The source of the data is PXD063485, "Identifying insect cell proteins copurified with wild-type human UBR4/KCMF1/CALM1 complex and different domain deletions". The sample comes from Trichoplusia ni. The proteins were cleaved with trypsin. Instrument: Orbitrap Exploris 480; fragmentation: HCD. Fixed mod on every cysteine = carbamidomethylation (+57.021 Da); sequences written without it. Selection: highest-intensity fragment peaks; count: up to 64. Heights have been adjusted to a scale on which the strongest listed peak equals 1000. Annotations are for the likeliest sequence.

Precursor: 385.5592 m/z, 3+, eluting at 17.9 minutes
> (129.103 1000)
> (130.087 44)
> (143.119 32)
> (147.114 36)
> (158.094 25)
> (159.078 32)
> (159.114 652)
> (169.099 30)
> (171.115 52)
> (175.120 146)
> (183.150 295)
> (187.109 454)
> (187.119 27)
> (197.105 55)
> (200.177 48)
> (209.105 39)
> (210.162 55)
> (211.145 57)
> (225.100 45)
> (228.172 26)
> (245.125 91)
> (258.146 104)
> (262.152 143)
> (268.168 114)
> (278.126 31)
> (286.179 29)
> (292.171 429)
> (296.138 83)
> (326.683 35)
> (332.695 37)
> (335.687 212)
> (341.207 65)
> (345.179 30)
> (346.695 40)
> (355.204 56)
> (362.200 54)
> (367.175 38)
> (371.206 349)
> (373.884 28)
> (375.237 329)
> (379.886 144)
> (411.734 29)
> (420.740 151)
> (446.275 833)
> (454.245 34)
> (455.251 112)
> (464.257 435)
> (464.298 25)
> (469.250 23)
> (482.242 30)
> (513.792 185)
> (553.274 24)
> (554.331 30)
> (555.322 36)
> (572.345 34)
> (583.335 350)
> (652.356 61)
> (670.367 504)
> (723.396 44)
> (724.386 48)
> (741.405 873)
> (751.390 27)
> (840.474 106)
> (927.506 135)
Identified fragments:
- 175.120: y1 +R
- 262.152: y2 +S
- 375.237: y3 +I
- 446.275: y4 +A
- 583.335: y5 +H
- 292.171: y5²⁺
- 670.367: y6 +S
- 335.687: y6²⁺
- 741.405: y7 +A
- 371.206: y7²⁺
- 840.474: y8 +V
- 420.740: y8²⁺
- 927.506: y9 +S
- 464.257: y9²⁺
- 513.792: y10²⁺ +V
- 228.172: b2 +KV
- 572.345: b6
- 355.204: b7²⁺ +H
- 158.094: y1-NH3
- 245.125: y2-NH3
- 652.356: y6-H2O
- 326.683: y6-H2O²⁺
- 723.396: y7-H2O
- 362.200: y7-H2O²⁺
- 411.734: y8-H2O²⁺
- 455.251: y9-H2O²⁺
- 210.162: b2-H2O
- 211.145: b2-NH3
- 554.331: b6-H2O
- 555.322: b6-NH3
- 346.695: b7-NH3²⁺
- 200.177: a2
- 379.886: precursor-NH3³⁺
- 143.119: internal VA-CO
- 159.078: internal AS
- 159.114: internal VS-CO
- 169.099: internal VS-H2O
- 171.115: internal VA
- 187.109: internal VS
- 197.105: internal SH-CO
- 209.105: internal HA
- 225.100: internal SH
- 258.146: internal SVA
- 268.168: internal VSV-H2O
- 278.126: internal ASH-H2O
- 286.179: internal VSV
- 296.138: internal ASH
- 345.179: internal SVAS
- 367.175: internal ASHA
Candidate peptides: {"KVSVASHAISR": "99%"}
Modified residues: none; Molecular formula: C49H87N17O15; Monoisotopic mass: 1153.6568 Da; Share of listed intensity explained: 82%; Bond coverage: 10 of 10; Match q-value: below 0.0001; Organism: Trichoplusia ni; Precursor neutral mass: 1153.656 Da; Order not fixed by the main ion series: none